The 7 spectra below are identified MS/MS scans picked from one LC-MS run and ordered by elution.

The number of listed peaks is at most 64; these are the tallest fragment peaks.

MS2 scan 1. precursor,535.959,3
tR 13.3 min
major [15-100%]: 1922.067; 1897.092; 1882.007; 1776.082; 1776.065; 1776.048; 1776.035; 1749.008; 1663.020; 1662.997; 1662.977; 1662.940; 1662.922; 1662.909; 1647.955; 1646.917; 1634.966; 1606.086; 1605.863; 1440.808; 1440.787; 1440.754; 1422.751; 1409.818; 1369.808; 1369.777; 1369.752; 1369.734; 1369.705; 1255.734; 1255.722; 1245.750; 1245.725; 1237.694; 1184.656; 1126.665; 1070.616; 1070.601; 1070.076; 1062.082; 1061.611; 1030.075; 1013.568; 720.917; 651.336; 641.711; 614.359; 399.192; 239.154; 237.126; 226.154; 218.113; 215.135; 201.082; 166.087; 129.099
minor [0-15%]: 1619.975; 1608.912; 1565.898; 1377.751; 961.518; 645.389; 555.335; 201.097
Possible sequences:
- SIRKEVKGDLENAF (confidence 0.90)
Mods: none
Chemical formula: C70H116N20O23
What each peak is: 166.087 -> y(1) | 237.126 -> y(2) | 614.359 -> b(5) | 1013.568 -> b(9) | 1126.665 -> b(10) | 1255.722 -> b(11) | 1369.752 -> b(12) | 1440.787 -> b(13) | 1237.694 -> b(11)-H2O | 1422.751 -> b(13)-H2O | 1605.863 -> prec

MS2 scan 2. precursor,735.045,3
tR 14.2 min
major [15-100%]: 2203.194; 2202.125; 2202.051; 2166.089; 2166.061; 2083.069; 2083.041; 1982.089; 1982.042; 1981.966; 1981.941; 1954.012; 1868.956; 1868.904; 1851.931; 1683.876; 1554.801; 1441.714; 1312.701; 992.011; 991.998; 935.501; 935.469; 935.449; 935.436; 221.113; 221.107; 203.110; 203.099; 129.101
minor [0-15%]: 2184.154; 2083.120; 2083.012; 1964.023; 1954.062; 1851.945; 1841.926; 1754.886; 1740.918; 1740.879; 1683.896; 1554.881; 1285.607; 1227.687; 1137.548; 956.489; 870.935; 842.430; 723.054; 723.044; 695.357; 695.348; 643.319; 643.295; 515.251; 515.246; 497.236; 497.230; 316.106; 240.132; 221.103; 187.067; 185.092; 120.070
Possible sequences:
- DAEKAQGQKKVEELEGEITT (confidence 0.99)
Mods: none
Chemical formula: C92H155N25O37
Protein: Bone marrow stromal antigen 2 (BST2, Q10589)
What each peak is: 221.113 -> y(2) | 515.246 -> b(5) | 643.295 -> b(6) | 956.489 -> b(9) | 1312.701 -> b(12) | 1441.714 -> b(13) | 1554.801 -> b(14) | 1683.876 -> b(15) | 842.430 -> b(15)++ | 1740.879 -> b(16) | 870.935 -> b(16)++ | 935.469 -> b(17)++ | 992.011 -> b(18)++ | 203.099 -> y(2)-H2O | 935.501 -> y(17)-H2O++ | 497.236 -> b(5)-H2O | 1851.931 -> b(17)-H2O

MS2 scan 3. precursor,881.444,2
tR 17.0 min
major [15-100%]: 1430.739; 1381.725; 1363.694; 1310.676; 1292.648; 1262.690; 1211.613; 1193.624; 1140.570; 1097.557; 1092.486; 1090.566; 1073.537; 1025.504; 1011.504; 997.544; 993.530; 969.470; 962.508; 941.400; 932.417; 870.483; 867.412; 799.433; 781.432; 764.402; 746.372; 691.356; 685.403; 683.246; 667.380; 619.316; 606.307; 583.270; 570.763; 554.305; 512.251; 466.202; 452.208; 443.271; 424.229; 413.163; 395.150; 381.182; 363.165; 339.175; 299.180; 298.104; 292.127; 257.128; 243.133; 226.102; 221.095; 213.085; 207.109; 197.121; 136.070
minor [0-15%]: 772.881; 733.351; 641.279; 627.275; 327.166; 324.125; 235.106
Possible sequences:
- ELNKSINPDEAVAYGAA (confidence 0.99)
Mods: none
Chemical formula: C76H120N20O28
What each peak is: 381.182 -> y(4) | 452.208 -> y(5) | 243.133 -> b(2) | 685.403 -> b(6) | 799.433 -> b(7) | 1011.504 -> b(9) | 1140.570 -> b(10) | 1211.613 -> b(11) | 606.307 -> b(11)++ | 1310.676 -> b(12) | 1381.725 -> b(13) | 691.356 -> b(13)++ | 772.881 -> b(14)++ | 733.351 -> y(8)-H2O | 339.175 -> b(3)-H2O | 554.305 -> b(5)-H2O | 667.380 -> b(6)-H2O | 781.432 -> b(7)-H2O | 1292.648 -> b(12)-H2O | 1363.694 -> b(13)-H2O

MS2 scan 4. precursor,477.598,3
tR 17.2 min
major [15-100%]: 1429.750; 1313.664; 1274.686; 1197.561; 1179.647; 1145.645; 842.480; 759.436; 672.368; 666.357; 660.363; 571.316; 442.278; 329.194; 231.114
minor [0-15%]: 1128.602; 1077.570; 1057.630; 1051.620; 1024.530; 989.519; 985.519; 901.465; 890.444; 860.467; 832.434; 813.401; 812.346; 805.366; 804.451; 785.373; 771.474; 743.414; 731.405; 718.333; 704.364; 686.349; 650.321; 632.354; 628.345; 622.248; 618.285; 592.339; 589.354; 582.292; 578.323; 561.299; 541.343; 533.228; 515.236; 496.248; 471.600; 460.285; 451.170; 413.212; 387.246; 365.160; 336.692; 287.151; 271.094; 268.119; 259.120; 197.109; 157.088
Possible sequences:
- VGEFRAVTELGRP (confidence 0.99)
Mods: none
Chemical formula: C63H103N19O19
What each peak is: 329.194 -> y(3) | 442.278 -> y(4) | 571.316 -> y(5) | 672.368 -> y(6) | 336.692 -> y(6)++ | 842.480 -> y(8) | 1145.645 -> y(10) | 1274.686 -> y(11) | 666.357 -> y(12)++ | 860.467 -> b(8) | 989.519 -> b(9) | 471.600 -> prec-H2O+++

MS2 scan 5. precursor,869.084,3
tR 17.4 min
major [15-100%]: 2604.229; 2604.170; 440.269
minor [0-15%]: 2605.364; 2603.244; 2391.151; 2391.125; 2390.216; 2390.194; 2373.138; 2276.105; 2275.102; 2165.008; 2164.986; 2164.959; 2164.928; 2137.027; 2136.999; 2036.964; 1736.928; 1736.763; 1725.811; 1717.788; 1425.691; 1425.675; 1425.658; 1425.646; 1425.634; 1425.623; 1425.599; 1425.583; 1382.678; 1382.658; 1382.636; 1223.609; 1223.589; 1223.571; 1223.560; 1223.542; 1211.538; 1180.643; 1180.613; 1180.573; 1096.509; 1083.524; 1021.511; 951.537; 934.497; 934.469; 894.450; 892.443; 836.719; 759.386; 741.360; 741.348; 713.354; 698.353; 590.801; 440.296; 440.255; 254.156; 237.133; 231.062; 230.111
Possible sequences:
- VDDTQFVRFDSDAASPREEPRAP (confidence 0.90)
Mods: none
Chemical formula: C111H169N33O40
Protein: HLA class I histocompatibility antigen, B alpha chain (HLA-B, P01889)
What each peak is: 440.255 -> y(4) | 698.353 -> y(6) | 1180.613 -> y(11) | 590.801 -> y(11)++ | 1382.658 -> y(13) | 2276.105 -> y(20) | 2391.125 -> y(21) | 1223.571 -> b(10) | 1425.623 -> b(12) | 2036.964 -> b(18) | 934.469 -> y(8)-NH3 | 1021.511 -> y(9)-NH3 | 2373.138 -> y(21)-H2O

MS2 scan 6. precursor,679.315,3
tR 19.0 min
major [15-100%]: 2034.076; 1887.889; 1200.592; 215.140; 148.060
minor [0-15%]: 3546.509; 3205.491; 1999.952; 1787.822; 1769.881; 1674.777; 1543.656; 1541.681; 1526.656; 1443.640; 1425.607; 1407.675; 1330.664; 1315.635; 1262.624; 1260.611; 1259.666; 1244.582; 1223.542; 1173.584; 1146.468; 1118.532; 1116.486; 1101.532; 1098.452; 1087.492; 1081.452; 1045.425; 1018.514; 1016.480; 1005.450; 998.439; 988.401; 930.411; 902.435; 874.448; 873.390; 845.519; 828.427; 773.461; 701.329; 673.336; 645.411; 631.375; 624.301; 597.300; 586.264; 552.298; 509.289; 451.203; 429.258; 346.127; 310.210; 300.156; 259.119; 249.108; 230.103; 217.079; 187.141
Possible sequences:
- ITLTWQRDGEDQTQDTE (confidence 0.90)
Mods: none
Chemical formula: C84H130N24O35
What each peak is: 148.060 -> y(1) | 249.108 -> y(2) | 215.140 -> b(2) | 1200.592 -> b(10) | 1315.635 -> b(11) | 1787.822 -> b(15) | 346.127 -> y(3)-H2O | 310.210 -> b(3)-H2O | 187.141 -> a(2)

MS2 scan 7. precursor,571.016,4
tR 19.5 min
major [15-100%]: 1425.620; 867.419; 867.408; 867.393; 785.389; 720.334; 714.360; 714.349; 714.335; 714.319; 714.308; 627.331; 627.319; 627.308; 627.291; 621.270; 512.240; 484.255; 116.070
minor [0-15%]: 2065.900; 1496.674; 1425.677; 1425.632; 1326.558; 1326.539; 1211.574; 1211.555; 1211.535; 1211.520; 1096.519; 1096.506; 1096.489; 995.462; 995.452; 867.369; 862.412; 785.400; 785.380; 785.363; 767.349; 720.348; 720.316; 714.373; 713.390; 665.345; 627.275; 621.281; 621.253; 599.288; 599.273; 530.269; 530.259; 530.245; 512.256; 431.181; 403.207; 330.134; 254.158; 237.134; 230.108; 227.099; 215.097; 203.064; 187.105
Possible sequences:
- VDDTQFVRFDSDAASPREEP (confidence 0.90)
Mods: none
Chemical formula: C97H145N27O37
Protein: HLA class I histocompatibility antigen, B alpha chain (HLA-B, P01889)
What each peak is: 116.070 -> y(1) | 530.259 -> y(4) | 627.308 -> y(5) | 714.335 -> y(6) | 785.380 -> y(7) | 330.134 -> b(3) | 431.181 -> b(4) | 1425.632 -> b(12) | 1496.674 -> b(13) | 227.099 -> y(2)-H2O | 512.240 -> y(4)-H2O | 867.393 -> b(16)-H2O++ | 187.105 -> a(2)

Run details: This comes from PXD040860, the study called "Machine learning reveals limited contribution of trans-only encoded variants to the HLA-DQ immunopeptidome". Origin (species): Homo sapiens. Conditions of this sample: run type: fraction series; strain: IHW09023; material: HLA-homozygous B lymphoblastoid cells; medium: RPMI with 15% fetal bovine serum and sodium pyruvate; extract: HLA-DQ-bound peptides (SPVL3 antibody affinity eluate); fraction: RP-HPLC fraction 20. No protease was added before measurement. Recorded on TripleTOF 5600.